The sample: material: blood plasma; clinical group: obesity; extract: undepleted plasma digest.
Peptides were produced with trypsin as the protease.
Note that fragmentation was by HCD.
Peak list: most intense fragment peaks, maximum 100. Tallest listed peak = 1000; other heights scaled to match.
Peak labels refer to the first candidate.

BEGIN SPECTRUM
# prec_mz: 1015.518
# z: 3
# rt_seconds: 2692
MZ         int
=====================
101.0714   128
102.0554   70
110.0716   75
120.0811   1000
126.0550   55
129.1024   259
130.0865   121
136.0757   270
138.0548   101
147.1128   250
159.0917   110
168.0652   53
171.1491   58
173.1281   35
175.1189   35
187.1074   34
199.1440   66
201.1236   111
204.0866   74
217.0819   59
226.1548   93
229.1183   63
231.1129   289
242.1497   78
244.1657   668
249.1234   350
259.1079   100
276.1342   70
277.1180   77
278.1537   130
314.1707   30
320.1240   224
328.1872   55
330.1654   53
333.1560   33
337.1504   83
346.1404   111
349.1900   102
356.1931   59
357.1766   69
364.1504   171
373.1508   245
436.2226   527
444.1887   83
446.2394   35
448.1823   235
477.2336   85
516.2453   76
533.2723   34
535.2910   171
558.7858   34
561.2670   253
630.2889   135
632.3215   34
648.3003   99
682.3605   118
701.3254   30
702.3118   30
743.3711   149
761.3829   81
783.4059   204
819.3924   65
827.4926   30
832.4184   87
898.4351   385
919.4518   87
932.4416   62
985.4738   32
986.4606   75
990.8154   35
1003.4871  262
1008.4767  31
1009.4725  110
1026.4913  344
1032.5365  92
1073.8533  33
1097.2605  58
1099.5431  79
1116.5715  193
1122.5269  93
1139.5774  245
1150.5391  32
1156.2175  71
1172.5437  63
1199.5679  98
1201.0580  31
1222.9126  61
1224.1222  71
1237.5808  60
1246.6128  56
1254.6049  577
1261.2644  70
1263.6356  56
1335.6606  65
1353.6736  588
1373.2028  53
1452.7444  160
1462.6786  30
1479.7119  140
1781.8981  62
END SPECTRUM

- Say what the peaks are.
  imm. F = 120.0811 | y12 = 1353.6736 | y11 = 1254.6049 | y4 = 436.2226 | y8 = 898.4351 | int FT = 249.1234 | y9 = 1026.4913 | int FT-H2O = 231.1129 | b10 = 1003.4871 | y1-H2O = 129.1024 | b5 = 561.2670 | y1 = 147.1128 | y10 = 1139.5774 | b4 = 448.1823 | b3 = 320.1240 | y7 = 783.4059 | b11 = 1116.5715 | y5 = 535.2910 | int FTD = 364.1504 | y13 = 1452.7444 | b7-H2O = 743.3711 | b14 = 1479.7119 | b6-H2O = 630.2889 | y2 = 278.1537 | imm. Q = 101.0714 | y1-NH3 = 130.0865 | y6 = 682.3605 | int FTD-H2O = 346.1404 | int LS = 201.1236 | y9-NH3 = 1009.4725 | y3 = 349.1900 | b6 = 648.3003 | y15-NH3(2+) = 832.4184 | int LFTD = 477.2336 | b7 = 761.3829 | b11-NH3 = 1099.5431 | int QL = 242.1497 | b10-NH3 = 986.4606 | int FQ = 276.1342 | int DLQ = 357.1766 | int VV = 199.1440 | y12-H2O = 1335.6606 | int DL = 229.1183 | y16 = 1781.8981 | b9 = 932.4416 | y11-NH3 = 1237.5808 | int LGNA = 356.1931 | int TD = 217.0819 | int VV-CO = 171.1491 | b12 = 1263.6356 | b12-NH3 = 1246.6128 | int DLV = 328.1872 | int TDL = 330.1654 | int LS-CO = 173.1281 | int GFQL = 446.2394 | int VS = 187.1074 | a5 = 533.2723 | int GFQ = 333.1560 | b10-H2O = 985.4738 | y9-H2O = 1008.4767 | int VVD = 314.1707 | b14-NH3 = 1462.6786

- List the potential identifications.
  DGFQLSLGNALFTDLVVDLQDTFVSAMK
Posterior probability: 99%
Not ruled out: none found